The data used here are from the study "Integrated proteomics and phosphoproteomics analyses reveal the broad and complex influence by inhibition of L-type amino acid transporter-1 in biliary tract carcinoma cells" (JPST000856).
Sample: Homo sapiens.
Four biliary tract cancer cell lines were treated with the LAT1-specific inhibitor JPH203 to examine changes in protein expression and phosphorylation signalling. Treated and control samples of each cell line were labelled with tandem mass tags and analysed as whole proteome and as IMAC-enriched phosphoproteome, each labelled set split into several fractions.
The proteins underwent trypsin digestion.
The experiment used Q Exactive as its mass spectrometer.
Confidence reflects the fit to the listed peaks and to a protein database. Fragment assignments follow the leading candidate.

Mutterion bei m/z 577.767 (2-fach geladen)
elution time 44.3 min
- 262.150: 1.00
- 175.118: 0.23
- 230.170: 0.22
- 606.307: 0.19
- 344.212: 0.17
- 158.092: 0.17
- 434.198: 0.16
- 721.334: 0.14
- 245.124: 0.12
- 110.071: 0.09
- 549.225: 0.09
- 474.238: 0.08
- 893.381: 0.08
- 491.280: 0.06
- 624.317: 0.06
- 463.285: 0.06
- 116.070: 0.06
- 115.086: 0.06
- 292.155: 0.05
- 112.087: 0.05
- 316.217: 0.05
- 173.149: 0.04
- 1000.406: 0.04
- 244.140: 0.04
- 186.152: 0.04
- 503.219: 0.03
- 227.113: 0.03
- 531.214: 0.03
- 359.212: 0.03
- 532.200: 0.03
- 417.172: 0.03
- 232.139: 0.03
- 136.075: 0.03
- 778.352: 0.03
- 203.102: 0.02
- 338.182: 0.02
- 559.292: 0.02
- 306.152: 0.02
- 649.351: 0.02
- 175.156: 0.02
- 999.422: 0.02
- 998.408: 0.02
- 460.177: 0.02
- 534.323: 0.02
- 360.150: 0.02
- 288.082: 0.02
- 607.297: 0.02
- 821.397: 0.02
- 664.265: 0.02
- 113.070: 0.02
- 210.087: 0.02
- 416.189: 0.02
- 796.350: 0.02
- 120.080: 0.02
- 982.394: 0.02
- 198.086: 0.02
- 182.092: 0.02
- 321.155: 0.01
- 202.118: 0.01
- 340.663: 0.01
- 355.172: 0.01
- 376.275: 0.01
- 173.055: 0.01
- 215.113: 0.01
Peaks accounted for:
175.118 → y1
262.150 → y2
434.198 → y4
549.225 → y5
344.212 → b1
491.280 → b2
606.307 → b3
721.334 → b4
778.352 → b5
893.381 → b6
158.092 → y1-NH3
244.140 → y2-H2O
245.124 → y2-NH3
360.150 → y3-NH3
416.189 → y4-H2O
417.172 → y4-NH3
531.214 → y5-H2O
532.200 → y5-NH3
316.217 → a1
463.285 → a2
173.055 → N(+0.98)G internal
288.082 → DN(+0.98)G internal
112.087 → immonium R-NH3
120.080 → immonium F
230.170 → tag ion
Best candidate: (+229.16)-NFDN(+0.98)GDSR, probability 99%
Mods: a TMT 6/10/11-plex tag on the N-terminus and deamidation on N4
Backbone bonds with an ion: 7 of 7
Organism: Homo sapiens
Measured neutral mass: 1153.519 Da